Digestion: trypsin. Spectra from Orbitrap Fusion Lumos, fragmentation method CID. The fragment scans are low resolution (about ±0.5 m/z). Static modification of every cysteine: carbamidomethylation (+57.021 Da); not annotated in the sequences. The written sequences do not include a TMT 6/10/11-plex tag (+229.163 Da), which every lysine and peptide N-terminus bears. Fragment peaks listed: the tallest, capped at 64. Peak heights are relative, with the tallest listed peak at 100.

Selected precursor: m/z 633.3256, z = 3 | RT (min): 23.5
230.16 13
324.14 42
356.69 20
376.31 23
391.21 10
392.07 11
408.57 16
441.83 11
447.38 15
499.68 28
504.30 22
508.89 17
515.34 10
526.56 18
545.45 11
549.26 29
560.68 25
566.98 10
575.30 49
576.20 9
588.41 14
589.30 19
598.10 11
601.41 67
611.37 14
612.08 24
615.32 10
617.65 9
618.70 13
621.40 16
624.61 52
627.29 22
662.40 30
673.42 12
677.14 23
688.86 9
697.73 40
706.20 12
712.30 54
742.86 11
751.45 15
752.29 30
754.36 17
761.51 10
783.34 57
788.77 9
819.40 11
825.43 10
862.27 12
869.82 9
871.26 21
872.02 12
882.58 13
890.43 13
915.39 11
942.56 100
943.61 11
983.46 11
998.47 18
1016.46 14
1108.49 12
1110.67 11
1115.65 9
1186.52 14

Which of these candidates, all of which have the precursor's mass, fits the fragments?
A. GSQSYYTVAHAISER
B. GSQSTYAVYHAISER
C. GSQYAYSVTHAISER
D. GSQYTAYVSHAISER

Best fit: A
Matches among the b and y ions: 20 for A, 11 for B, 11 for C and 12 for D.

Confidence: confident
Annotated peaks:
356.69 y6^2
391.21 y3
441.83 y8^2
499.68 b7-H2O^2
504.30 y4
508.89 b7^2 or y13^3
549.26 b8-H2O^2
575.30 y5
576.20 y5+i
589.30 b4
627.29 precursor-H2O^3
662.40 b10^2
688.86 b11-H2O^2
697.73 b11^2
712.30 y6
752.29 b5
783.34 y7
882.58 y8
915.39 b6
983.46 y9
998.47 b7-H2O
1016.46 b7
1115.65 b8
1186.52 b9